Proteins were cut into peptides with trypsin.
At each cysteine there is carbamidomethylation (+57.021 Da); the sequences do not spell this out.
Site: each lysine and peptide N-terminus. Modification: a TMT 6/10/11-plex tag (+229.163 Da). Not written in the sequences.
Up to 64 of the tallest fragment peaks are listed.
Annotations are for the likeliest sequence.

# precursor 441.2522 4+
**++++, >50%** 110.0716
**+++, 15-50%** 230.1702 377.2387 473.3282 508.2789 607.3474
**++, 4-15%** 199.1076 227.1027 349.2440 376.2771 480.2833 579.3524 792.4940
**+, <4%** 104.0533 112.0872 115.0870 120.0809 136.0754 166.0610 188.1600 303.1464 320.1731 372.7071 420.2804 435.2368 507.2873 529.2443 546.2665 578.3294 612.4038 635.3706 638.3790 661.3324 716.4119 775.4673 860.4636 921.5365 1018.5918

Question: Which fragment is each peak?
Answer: 376.2771: y1, 473.3282: y2, 792.4940: y4, 921.5365: y5, 1018.5918: y6, 578.3294: y7^2, 377.2387: b1, 508.2789: b2, 607.3474: b3, 372.7071: b4^2, 612.4038: y3-NH3, 775.4673: y4-NH3, 349.2440: a1, 480.2833: a2, 579.3524: a3, 199.1076: internal PE-CO, 227.1027: internal PE, 320.1731: internal YR, 546.2665: internal PEYR, 104.0533: imm(M), 110.0716: imm(H), 112.0872: imm(R-NH3), 120.0809: imm(F), 136.0754: imm(Y), 230.1702: cleaved tag

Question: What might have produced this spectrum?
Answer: FMVHPEYRPK
Conf.: 0.99
Close rivals: nothing close

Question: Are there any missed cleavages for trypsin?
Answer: No missed cleavages.

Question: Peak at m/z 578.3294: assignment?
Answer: At m/z 578.3294: y7^2, corresponding to the last 7 residues (HPEYRPK), charge 2+.

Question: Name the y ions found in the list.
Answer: y1, y2, y4, y5, y6 and y7.

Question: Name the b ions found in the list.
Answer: b1, b2, b3 and b4.